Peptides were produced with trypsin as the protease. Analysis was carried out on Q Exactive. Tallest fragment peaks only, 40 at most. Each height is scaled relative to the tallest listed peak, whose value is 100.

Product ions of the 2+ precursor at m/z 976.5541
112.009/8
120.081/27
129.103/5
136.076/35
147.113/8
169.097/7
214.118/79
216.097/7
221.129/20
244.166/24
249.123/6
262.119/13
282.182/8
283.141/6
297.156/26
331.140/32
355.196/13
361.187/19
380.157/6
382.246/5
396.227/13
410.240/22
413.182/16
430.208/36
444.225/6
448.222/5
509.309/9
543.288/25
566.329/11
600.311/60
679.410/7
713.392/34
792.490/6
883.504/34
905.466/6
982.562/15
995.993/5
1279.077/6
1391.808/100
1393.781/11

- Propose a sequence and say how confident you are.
  VNFSIPAGAIVGIIGPNGAGK [high, 99%]

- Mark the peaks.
  120.081 = imm. F | 129.103 = y1-H2O | 147.113 = y1 | 169.097 = int. PA | 214.118 = b2 | 262.119 = int. NF | 282.182 = int. IPA | 297.156 = int. PAGA | 361.187 = b3 | 410.240 = int. PAGAI | 430.208 = b4-H2O | 448.222 = b4 | 509.309 = int. PAGAIV | 543.288 = y6 | 600.311 = y7 | 713.392 = y8 | 883.504 = y10 | 982.562 = y11 | 1391.808 = y16